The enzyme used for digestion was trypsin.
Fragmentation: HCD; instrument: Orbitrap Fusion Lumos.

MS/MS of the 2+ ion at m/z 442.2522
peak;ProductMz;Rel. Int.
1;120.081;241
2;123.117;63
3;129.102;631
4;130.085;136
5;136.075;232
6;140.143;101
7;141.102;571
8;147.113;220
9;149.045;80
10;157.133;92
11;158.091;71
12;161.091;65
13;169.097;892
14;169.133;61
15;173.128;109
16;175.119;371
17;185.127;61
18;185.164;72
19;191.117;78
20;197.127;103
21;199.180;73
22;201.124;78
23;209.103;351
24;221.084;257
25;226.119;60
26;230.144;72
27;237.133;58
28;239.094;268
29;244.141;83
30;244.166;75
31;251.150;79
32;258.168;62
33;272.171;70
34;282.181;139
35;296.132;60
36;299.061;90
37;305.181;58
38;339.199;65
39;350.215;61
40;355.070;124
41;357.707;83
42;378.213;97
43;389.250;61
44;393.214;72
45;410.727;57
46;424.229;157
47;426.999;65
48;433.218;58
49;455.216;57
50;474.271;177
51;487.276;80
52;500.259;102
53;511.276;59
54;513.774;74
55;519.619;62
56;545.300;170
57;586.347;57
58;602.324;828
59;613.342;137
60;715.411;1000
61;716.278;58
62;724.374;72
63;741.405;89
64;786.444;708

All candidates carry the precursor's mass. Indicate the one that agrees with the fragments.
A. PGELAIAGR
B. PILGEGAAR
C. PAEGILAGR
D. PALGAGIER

D, PALGAGIER. Number of matched b and y ions: 2 for A, 2 for B, 4 for C and 9 for D.

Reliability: 99%
Assignments: 715.411 (y7); 169.097 (b2); 602.324 (y6); 786.444 (y8); 141.102 (a2); 175.119 (y1); 474.271 (y4); 545.300 (y5); 282.181 (b3); 157.133 (int. AL-CO); 158.091 (y1-NH3); 339.199 (b4); 185.127 (int. AL)